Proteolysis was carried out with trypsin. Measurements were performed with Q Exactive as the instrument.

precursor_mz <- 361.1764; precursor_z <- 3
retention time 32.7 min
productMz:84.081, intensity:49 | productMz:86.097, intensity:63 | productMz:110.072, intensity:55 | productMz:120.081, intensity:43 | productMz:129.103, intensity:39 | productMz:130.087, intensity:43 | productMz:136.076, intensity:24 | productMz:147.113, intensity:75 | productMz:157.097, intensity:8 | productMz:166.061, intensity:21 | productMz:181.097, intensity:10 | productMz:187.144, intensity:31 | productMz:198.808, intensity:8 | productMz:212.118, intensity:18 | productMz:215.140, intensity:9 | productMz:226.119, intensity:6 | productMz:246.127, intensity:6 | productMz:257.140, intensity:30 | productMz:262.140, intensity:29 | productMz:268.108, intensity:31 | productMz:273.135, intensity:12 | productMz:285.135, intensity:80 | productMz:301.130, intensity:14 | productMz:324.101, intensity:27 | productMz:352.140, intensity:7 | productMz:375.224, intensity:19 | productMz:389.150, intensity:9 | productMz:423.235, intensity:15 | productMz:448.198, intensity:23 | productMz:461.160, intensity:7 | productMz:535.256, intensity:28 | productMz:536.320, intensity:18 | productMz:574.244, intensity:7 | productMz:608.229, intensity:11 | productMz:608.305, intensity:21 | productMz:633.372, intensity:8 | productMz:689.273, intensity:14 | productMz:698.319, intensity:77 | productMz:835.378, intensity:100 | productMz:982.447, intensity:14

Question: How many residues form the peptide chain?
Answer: 8 amino acid residues.

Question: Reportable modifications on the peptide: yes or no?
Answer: Yes, it has carbamidomethylation on C5.

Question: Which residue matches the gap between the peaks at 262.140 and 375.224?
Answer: Gap 113.084: leucine or isoleucine (L/I), residue mass 113.084.

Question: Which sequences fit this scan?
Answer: VFHYC[Carbamidomethyl]LDK
Match probability: 99%
Alternative assignments: none

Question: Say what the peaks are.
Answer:
imm(K-NH3): 84.081
imm(L/I): 86.097
imm(H): 110.072
imm(F): 120.081
y1-H2O: 129.103
y1-NH3: 130.087
imm(Y): 136.076
y1: 147.113
int(FH-CO): 257.140
y2: 262.140
int(HY-CO): 273.135
int(FH): 285.135
int(HY): 301.130
int(YC[Carbamidomethyl]): 324.101
y3: 375.224
int(C[Carbamidomethyl]LD): 389.150
int(FHY): 448.198
int(HYC[Carbamidomethyl]): 461.160
y4: 535.256
int(HYC[Carbamidomethyl]L): 574.244
int(FHYC[Carbamidomethyl]): 608.229
y5: 698.319
y6: 835.378
y7: 982.447

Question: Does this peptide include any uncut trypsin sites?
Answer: No missed sites.

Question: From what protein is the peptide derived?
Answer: Adenine phosphoribosyltransferase (apt, A0A0B7GVQ0, Treponema phagedenis), residues 93 to 100.

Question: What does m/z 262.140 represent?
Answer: The ion y2 accounts for m/z 262.140: the last 2 residues (DK), charge 1+.